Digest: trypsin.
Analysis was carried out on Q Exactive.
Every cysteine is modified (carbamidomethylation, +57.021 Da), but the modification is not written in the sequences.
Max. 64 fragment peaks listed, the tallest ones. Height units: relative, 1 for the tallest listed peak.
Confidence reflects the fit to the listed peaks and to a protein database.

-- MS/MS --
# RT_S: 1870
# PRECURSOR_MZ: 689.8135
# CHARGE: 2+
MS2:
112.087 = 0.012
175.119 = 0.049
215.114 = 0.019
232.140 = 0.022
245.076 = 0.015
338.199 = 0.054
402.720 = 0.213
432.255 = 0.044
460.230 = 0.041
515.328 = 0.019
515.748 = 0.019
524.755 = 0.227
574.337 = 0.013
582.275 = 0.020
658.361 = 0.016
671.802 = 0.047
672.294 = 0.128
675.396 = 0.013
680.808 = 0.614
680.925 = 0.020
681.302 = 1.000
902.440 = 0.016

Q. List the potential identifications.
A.
#1 QSDEDESRSIGR	0.99

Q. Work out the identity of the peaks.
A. 681.302 = parent-NH3 2+; 680.808 = parent-H2O 2+; 524.755 = y9 2+; 402.720 = y7 2+; 338.199 = y6 2+; 175.119 = y1; 432.255 = y4; 460.230 = y8 2+; 232.140 = y2; 582.275 = y10 2+; 515.748 = y9-H2O 2+; 215.114 = y2-NH3; 902.440 = y8-NH3; 658.361 = y6-NH3; 245.076 = internal-DE; 675.396 = y6; 112.087 = imm. R-NH3

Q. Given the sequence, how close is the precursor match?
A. Theoretical m/z = 689.8133, thus error = +0.3 ppm.

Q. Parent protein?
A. DNA-directed RNA polymerase subunit alpha (rpoA, O52760), residues 158 to 169.

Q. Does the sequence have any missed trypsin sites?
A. missed=1; after R8.

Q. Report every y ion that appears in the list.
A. y1, y2, y4, y6, y7, y8, y9 and y10.